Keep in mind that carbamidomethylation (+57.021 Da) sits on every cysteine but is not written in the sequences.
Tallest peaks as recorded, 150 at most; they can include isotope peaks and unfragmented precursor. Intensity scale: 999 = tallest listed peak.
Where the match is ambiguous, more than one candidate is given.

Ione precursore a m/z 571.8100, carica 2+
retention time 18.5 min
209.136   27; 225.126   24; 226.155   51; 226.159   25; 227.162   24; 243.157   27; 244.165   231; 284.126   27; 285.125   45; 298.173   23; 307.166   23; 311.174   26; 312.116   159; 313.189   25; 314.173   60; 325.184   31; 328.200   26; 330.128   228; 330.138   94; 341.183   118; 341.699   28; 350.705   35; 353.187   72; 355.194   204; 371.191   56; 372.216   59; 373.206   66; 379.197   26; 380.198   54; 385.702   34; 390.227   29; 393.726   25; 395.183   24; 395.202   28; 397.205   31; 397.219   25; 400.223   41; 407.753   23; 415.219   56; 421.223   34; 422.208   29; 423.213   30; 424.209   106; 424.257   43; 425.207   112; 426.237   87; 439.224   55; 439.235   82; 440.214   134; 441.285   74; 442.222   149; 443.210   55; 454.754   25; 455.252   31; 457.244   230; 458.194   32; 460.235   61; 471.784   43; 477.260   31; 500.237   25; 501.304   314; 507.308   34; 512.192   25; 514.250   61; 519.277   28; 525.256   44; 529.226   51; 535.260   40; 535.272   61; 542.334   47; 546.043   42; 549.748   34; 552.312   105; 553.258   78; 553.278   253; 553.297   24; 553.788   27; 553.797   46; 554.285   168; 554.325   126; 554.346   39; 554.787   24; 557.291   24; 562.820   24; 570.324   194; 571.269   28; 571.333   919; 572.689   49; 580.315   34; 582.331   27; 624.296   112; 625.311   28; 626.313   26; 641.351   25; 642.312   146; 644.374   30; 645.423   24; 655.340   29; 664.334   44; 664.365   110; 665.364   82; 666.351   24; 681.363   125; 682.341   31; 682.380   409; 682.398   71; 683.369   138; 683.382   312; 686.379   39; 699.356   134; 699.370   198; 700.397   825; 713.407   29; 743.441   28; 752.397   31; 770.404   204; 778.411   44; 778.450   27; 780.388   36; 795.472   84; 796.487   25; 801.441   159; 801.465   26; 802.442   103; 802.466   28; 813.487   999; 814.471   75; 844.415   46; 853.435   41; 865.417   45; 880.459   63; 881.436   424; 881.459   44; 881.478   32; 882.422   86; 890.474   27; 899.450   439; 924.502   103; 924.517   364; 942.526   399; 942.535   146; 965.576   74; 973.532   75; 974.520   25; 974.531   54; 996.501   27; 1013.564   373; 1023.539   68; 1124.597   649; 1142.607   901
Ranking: no peptide assigned

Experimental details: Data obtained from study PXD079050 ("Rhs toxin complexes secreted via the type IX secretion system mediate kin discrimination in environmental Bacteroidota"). Source organism: Chryseobacterium nematophagum. The peptides result from digestion with trypsin. Acquisition was done on timsTOF HT.